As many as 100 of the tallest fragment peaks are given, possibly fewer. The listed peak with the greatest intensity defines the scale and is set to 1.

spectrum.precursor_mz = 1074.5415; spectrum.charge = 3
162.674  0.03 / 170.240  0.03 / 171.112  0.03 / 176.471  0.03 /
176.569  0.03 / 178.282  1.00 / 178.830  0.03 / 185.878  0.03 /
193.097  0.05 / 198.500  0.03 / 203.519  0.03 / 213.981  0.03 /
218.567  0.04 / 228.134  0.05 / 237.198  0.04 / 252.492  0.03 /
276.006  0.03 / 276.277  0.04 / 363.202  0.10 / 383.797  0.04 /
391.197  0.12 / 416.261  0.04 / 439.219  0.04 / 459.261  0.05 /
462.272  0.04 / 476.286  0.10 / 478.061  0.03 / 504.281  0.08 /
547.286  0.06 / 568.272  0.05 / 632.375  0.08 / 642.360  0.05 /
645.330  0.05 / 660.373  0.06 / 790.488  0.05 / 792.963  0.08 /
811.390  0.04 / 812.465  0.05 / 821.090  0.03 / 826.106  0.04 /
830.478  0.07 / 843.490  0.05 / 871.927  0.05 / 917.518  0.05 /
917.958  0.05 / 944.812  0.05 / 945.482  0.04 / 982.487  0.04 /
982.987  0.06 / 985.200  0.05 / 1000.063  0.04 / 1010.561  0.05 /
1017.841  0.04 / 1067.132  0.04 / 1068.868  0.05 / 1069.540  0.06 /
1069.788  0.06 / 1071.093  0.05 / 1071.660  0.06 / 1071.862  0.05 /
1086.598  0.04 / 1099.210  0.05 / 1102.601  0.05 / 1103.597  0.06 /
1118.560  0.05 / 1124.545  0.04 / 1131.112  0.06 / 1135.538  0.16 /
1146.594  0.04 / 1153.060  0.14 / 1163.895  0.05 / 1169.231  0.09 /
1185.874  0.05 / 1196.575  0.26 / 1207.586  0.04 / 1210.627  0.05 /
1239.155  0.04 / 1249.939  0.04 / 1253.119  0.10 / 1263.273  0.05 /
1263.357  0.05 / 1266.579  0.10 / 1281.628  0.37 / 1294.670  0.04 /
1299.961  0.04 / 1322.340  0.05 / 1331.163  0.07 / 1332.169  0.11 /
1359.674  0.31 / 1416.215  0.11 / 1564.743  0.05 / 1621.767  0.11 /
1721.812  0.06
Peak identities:
mz,ion
439.219,y3 +YEK
1135.538,y10
568.272,y10 2+
1266.579,y11 +M
1721.812,y16
917.958,y17 2+ +L
1124.545,y22 2+
1153.060,y23 2+ +G
1196.575,y24 2+ +S
1253.119,y25 2+ +I
1281.628,y26 2+ +G
1331.163,y27 2+ +V
1359.674,y28 2+ +G
1416.215,y29 2+ +L
1017.841,y31 3+ +GY
171.112,b2 +GI
228.134,b3 +G
391.197,b4 +Y
504.281,b5 +L
660.373,b7 +GV
830.478,b9 +GI
642.360,b7-H2O
812.465,b9-H2O
363.202,a4
476.286,a5
632.375,a7
1068.868,prec-NH3 3+
Call: GIGYLGVGISGGEVGALTGPSIMPGGDRDVYEK, 0.90
Formula: C141H225N37O47S
Calculated monoisotopic mass: 3220.6074 Da
Precursor mass error: -1.5 ppm
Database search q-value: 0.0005
Species: Bacillus subtilis
Neutral mass: 3220.603 Da
Order taken from the database: G1-I2, G12-A16, T18-I22, P24-V30, Y31-K33

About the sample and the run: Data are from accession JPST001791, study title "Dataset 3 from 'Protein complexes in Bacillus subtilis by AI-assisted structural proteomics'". Biological source: Bacillus subtilis subsp. subtilis str. 168. Conditions of this sample: strain: 168; material: cells, soluble proteome; treatment: in-cell crosslinking with DSSO; extract: crosslinked peptides enriched by cation exchange and size exclusion chromatography. Peptides were produced with trypsin as the protease. MS instrument: Orbitrap Fusion Lumos.